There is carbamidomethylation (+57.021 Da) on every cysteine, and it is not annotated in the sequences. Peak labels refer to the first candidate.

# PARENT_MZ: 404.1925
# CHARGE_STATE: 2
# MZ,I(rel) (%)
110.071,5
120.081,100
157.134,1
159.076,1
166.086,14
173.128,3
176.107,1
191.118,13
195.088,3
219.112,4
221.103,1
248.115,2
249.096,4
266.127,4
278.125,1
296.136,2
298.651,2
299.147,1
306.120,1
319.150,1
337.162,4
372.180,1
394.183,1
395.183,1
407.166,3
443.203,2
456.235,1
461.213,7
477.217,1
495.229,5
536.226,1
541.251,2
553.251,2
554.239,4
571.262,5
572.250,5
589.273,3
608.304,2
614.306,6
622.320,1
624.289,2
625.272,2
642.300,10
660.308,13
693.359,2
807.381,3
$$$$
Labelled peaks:
mz,ion
166.09,y1+ +F
461.21,y4+ +HGT
589.27,y5+ +Q
660.31,y6+ +A
219.11,b2+ +FA
541.25,b5+ +QHG
642.30,b6+ +T
443.20,y4-H2O+
571.26,y5-H2O+
572.25,y5-NH3+
624.29,b6-H2O+
625.27,b6-NH3+
191.12,a2+
614.31,a6+
395.18,precursor-H2O++
807.38,precursor+
159.08,internal GT
195.09,internal HG
266.13,internal QH
278.13,internal HGT-H2O
296.14,internal HGT
337.16,internal AQH
394.18,internal AQHG
110.07,H immonium
120.08,F immonium
Candidates, best first:
* FAQHGTF (99%)
Calculated mass: 806.3711 Da
Error: -0.9 ppm
Cleavages seen: 5 of 6
From protein: Splicing factor, proline- and glutamine-rich (SFPQ, P23246)
Species: Homo sapiens
Cleavage: one end was not made by the enzyme
Stretches of unproven order: H4-G5

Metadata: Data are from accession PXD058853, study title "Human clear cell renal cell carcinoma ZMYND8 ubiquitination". Source organism: Homo sapiens. Experimental condition: strain: HEK293T; material: cell lysate immunoprecipitate; genotype: overexpression of tagged ZMYND8, ubiquitin and SPOP. Proteins were cut into peptides with trypsin. Acquired on LTQ Orbitrap Elite. Charge deconvolution was applied to those fragments whose charge was readable.